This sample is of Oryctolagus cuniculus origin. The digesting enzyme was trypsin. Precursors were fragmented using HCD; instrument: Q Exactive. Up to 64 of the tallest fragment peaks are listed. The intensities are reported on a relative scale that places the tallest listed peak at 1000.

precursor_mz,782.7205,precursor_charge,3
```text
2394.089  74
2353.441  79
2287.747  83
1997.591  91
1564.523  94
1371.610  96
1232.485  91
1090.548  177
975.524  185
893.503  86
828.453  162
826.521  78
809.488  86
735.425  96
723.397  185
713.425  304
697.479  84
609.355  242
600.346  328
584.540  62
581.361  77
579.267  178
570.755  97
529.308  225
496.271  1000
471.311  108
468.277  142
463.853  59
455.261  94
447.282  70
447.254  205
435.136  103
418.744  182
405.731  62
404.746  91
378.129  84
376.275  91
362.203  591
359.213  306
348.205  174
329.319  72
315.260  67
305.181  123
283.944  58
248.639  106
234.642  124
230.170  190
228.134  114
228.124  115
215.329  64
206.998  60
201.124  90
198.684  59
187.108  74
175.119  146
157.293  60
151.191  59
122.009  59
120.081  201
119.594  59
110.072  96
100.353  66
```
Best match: (+229.16)-EHINLGC(+45.99)DVDFDIAGPSIR
Certainty: 99%
Modifications: a TMT 6/10/11-plex tag on the N-terminus and methylthio (MMTS) blocking on C7; Theoretical neutral mass: 2345.1347 Da; Share of listed intensity explained: 71%; Bonds covered: 14 of 18; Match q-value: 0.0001; Organism: Oryctolagus cuniculus
Ions assigned: {"175.119": "y(1)", "529.308": "y(5)", "600.346": "y(6)", "713.425": "y(7)", "828.453": "y(8)", "975.524": "y(9)", "1090.548": "y(10)", "359.213": "b(1)", "496.271": "b(2)", "248.639": "b(2)^2+", "609.355": "b(3)", "305.181": "b(3)^2+", "723.397": "b(4)", "362.203": "b(4)^2+", "418.744": "b(5)^2+", "893.503": "b(6)", "447.254": "b(6)^2+", "579.267": "b(8)^2+", "1371.610": "b(10)", "455.261": "y(4)-17", "228.134": "y(4)-17^2+", "405.731": "y(8)-18^2+", "570.755": "b(8)-17^2+", "468.277": "a(2)", "581.361": "a(3)", "201.124": "internal SI", "378.129": "internal DFD", "435.136": "internal LGC(+45.99)D", "110.072": "imm H", "120.081": "imm F", "230.170": "intact tag"}